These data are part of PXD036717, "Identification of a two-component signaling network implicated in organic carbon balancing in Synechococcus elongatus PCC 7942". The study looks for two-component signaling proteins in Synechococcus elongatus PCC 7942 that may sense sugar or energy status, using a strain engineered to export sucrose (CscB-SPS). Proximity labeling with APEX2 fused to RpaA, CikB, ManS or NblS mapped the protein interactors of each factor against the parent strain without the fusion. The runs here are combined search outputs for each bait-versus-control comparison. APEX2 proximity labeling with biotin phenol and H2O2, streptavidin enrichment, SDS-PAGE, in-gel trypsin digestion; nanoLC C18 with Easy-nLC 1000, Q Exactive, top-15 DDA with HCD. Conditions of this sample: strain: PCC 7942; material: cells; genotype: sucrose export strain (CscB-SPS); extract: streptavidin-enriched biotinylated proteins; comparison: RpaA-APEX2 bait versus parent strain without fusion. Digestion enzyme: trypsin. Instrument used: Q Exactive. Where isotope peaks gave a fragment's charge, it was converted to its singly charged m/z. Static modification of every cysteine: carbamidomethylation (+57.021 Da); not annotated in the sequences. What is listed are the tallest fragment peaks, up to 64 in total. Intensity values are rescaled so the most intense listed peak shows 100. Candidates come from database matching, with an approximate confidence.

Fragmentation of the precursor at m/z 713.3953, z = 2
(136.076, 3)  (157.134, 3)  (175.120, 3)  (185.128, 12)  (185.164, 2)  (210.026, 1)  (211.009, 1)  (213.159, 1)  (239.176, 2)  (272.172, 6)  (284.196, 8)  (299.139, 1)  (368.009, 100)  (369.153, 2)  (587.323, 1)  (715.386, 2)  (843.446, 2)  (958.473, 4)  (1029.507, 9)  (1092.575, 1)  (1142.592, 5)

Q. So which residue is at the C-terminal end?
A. That is arginine (R).

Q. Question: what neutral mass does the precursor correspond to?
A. Multiplying (m/z − 1.00728) by 2 gives a neutral mass of 1424.776 Da.

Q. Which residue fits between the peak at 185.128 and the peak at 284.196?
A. A difference of 99.068 is observed; it matches valine (V), residue mass 99.068.

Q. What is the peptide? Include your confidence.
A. IAVLADQQNNAIR
Reliability: firm, 99%

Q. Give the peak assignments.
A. y1 (175.12), y5 (587.32), y6 (715.39), y7 (843.45), y8 (958.47), y9 (1029.51), y10 (1142.59), b2 (185.13), b3 (284.20), a2 (157.13)